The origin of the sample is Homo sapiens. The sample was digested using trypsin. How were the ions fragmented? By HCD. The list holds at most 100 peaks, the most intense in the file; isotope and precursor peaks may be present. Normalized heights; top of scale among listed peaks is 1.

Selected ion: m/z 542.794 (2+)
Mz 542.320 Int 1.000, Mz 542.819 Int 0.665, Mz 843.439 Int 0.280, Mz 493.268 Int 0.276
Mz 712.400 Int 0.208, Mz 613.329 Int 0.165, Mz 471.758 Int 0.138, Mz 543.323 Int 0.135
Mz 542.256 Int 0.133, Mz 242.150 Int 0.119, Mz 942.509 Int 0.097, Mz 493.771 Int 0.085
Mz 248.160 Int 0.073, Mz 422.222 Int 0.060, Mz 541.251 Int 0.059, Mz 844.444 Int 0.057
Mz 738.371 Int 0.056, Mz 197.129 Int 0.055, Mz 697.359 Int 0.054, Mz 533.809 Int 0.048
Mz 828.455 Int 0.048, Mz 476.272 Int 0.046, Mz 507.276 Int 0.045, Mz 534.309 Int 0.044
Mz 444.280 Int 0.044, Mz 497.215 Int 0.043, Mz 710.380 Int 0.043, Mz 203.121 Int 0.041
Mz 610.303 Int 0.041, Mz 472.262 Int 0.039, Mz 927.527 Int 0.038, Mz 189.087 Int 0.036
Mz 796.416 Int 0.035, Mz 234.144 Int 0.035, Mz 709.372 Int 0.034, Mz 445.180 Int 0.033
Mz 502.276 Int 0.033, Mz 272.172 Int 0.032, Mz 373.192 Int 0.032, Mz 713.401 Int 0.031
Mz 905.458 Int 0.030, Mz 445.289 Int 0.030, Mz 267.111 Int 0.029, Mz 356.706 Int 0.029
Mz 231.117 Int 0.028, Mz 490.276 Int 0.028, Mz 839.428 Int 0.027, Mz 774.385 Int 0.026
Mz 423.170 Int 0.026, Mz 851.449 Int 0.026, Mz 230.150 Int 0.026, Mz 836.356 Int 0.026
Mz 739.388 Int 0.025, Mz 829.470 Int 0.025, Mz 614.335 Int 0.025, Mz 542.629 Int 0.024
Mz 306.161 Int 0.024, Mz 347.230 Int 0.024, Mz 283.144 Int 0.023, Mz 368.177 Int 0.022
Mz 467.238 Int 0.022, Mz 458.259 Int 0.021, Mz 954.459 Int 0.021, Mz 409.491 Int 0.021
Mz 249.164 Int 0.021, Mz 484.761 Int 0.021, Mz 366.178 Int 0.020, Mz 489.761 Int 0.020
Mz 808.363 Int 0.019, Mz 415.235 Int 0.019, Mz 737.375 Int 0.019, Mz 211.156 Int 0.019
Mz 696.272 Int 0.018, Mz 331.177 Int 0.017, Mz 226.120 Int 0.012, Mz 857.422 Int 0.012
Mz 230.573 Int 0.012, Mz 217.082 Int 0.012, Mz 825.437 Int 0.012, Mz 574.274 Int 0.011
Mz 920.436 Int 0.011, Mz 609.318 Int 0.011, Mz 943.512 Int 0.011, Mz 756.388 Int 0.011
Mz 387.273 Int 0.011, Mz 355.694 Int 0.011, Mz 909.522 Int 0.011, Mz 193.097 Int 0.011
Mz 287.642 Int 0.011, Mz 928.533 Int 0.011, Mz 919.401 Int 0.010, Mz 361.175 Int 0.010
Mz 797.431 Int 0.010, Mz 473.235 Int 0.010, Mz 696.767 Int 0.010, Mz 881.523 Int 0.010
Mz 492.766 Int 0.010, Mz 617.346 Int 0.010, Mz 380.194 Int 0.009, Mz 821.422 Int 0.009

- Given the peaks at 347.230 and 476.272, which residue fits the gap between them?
  For a gap of 129.042, the match is glutamine (Q) with deamidation, with residue mass 129.043.

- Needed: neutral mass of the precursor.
  1083.573 Da = 2 × (m/z − 1.00728).

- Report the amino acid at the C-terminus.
  Residue: lysine (K).

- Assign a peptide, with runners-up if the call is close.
  AAVMVHQ(+0.98)LSK, probability 99%

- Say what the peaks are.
  y2	234.144
y3	347.230
y4	476.272
y5	613.329
y6	712.400
y6++	356.706
y7	843.439
y7++	422.222
y8	942.509
y8++	471.758
y9++	507.276
b3	242.150
b4	373.192
b6	609.318
b7	738.371
b8	851.449
y4-H2O	458.259
y7-H2O	825.437
b7-NH3++	361.175
internal VM-CO	203.121
internal VM	231.117
internal HQ(+0.98)	267.111
internal VHQ(+0.98)	366.178
internal MVH	368.177
internal HQ(+0.98)L	380.194
internal MVHQ(+0.98)	497.215
y8++ iso1	472.262
y5 iso1	614.335
y6 iso1	713.401
y7 iso1	844.444
y8 iso1	943.512

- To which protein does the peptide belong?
  Catenin beta-1 (CTNNB1, P35222), residues 171 to 180.

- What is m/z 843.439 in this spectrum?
  The m/z 843.439 peak is y7, meaning the last 7 residues (MVHQLSK), charge 1+.